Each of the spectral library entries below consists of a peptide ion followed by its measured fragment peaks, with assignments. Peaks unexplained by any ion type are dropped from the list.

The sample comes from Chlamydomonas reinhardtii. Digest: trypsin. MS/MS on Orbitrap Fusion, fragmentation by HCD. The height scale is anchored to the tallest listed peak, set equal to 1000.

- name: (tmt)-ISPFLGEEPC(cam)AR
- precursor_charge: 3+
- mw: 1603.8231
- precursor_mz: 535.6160
674.409 [1000] [b(4)]
503.240 [724] [y(4)]
818.347 [690] [y(7)]
430.287 [389] [b(2)]
646.413 [239] [a(4)]
632.283 [220] [y(5)]
787.493 [168] [b(5)]
844.515 [150] [b(6)]
931.430 [140] [y(8)]
761.327 [136] [y(6)]
252.123 [102] [y(4)^2]
187.072 [95] [internal-GE]
412.279 [93] [b(2)-H2O]
343.254 [81] [b(1)]
486.213 [81] [y(4)-NH3]
973.556 [74] [b(7)]
759.499 [70] [a(5)]
102.055 [66] [immonium E]
175.119 [65] [y(1)]
406.188 [57] [y(3)]
800.343 [50] [y(7)-H2O]
246.157 [49] [y(2)]
159.077 [46] [internal-GE-CO]
258.092 [32] [internal-PC(cam)]
614.271 [31] [y(5)-H2O]
527.342 [28] [b(3)]
315.258 [28] [a(1)]
230.171 [27] [tag ion]
389.158 [25] [y(3)-NH3]
171.112 [24] [internal-LG]
120.080 [24] [immonium F]
259.092 [23] [internal-EE]
316.113 [22] [internal-GEE]
300.155 [21] [internal-LGE]
1102.605 [21] [b(8)]
743.317 [20] [y(6)-H2O]
241.082 [20] [internal-EE-H2O]
945.565 [20] [a(7)]
509.330 [19] [b(3)-H2O]
329.128 [17] [internal-PC(cam)A]
1078.508 [15] [y(9)]
230.096 [13] [internal-PC(cam)-CO]
Estimated confidence: 99%

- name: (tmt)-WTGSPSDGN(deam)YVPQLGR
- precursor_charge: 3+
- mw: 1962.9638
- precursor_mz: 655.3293
570.337 [1000] [y(5)]
661.352 [623] [b(4)]
669.406 [365] [y(6)]
1132.514 [197] [b(9)]
136.076 [194] [immonium Y]
960.464 [149] [b(7)]
285.672 [143] [y(5)^2]
832.471 [136] [y(7)]
574.320 [124] [b(3)]
845.438 [118] [b(6)]
633.358 [115] [a(4)]
1004.519 [115] [y(9)]
1017.486 [113] [b(8)]
643.342 [112] [b(4)-H2O]
947.497 [87] [y(8)]
472.169 [86] [internal-PSDGN(deam)]
1295.575 [80] [b(10)]
251.103 [75] [internal-N(deam)Y-CO]
226.119 [62] [internal-PQ]
230.171 [60] [tag ion]
1119.548 [58] [y(10)]
473.282 [56] [y(4)]
300.119 [54] [internal-PSD]
416.250 [53] [b(1)]
517.299 [51] [b(2)]
175.120 [50] [y(1)]
345.224 [49] [y(3)]
553.311 [48] [y(5)-NH3]
1114.505 [44] [b(9)-H2O]
232.141 [43] [y(2)]
1206.580 [42] [y(11)]
282.109 [40] [internal-PSD-H2O]
1115.495 [25] [b(9)-NH3]
279.096 [24] [internal-N(deam)Y]
1277.558 [21] [b(10)-H2O]
185.092 [21] [internal-SP]
635.232 [20] [internal-PSDGN(deam)Y]
157.097 [19] [internal-SP-CO]
339.202 [19] [internal-PQL]
277.157 [18] [y(5)-NH3^2]
942.454 [18] [b(7)-H2O]
456.258 [16] [y(4)-NH3]
357.140 [16] [internal-PSDG]
1395.631 [16] [b(11) 13C]
173.055 [15] [internal-DG]
1394.638 [14] [b(11)]
336.120 [14] [internal-GN(deam)Y]
1267.582 [14] [a(10)]
328.199 [12] [y(3)-NH3]
652.315 [12] [y(12)^2]
288.083 [12] [internal-DGN(deam)]
999.477 [11] [b(8)-H2O]
158.092 [11] [y(1)-NH3]
Estimated confidence: 99%

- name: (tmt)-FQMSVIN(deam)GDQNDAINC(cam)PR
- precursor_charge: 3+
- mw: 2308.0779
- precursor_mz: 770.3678
822.440 [1000] [b(5)]
723.372 [756] [b(4)]
935.524 [505] [b(6)]
546.247 [479] [y(4)]
730.368 [453] [y(6)]
959.438 [358] [y(8)]
845.394 [328] [y(7)]
705.361 [322] [b(4)-H2O]
659.332 [301] [y(5)]
1374.574 [266] [y(12)]
505.298 [240] [b(2)]
636.339 [222] [b(3)]
794.445 [203] [a(5)]
804.428 [192] [b(5)-H2O]
272.172 [182] [y(2)]
432.203 [147] [y(3)]
1070.470 [131] [y(9)-NH3]
1087.499 [126] [y(9)]
288.083 [106] [internal-N(deam)GD]
1357.547 [104] [y(12)-NH3]
1259.543 [94] [y(11)]
255.146 [86] [y(2)-NH3]
377.238 [85] [b(1)]
1222.603 [80] [b(9)]
1050.550 [75] [b(7)]
1202.526 [68] [y(10)]
942.413 [63] [y(8)-NH3]
1487.656 [58] [y(13)]
695.378 [58] [a(4)]
529.223 [58] [y(4)-NH3]
1107.574 [55] [b(8)]
244.093 [54] [internal-DQ]
608.346 [49] [a(3)]
230.171 [48] [tag ion]
301.116 [40] [internal-GDQ]
173.056 [39] [internal-N(deam)G]
907.532 [37] [a(6)]
175.119 [36] [y(1)]
401.168 [36] [internal-IN(deam)GD]
1204.580 [34] [b(9)-H2O]
1356.562 [32] [y(12)-H2O]
828.370 [28] [y(7)-NH3]
230.077 [24] [internal-ND]
1185.504 [24] [y(10)-NH3]
1242.517 [21] [y(11)-NH3]
275.081 [21] [internal-NC(cam)]
358.137 [20] [internal-DQN]
477.301 [19] [a(2)]
1350.659 [19] [b(10)]
713.340 [16] [y(6)-NH3]
349.244 [16] [a(1)]
642.302 [16] [y(5)-NH3]
Estimated confidence: 99%